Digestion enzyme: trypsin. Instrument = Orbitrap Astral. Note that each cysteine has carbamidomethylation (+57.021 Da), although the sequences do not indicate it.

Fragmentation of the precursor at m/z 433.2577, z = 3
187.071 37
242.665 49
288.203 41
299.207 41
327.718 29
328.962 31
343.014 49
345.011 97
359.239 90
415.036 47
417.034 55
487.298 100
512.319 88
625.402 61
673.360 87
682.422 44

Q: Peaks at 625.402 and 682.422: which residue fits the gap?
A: Taking the difference yields 57.020, in agreement with glycine (G), residue mass 57.021.

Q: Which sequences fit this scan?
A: LREILGEGAALR - almost certain

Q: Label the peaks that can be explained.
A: 288.203 (y2+ +LR), 359.239 (y3+ +A), 487.298 (y5+ +GA), 673.360 (y7+ +GE), 512.319 (b4+), 625.402 (b5+ +L), 682.422 (b6+ +G), 187.071 (int. GE)

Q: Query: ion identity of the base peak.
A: The signal at m/z 487.298 is annotated y5+: the last 5 residues (GAALR), charge 1+.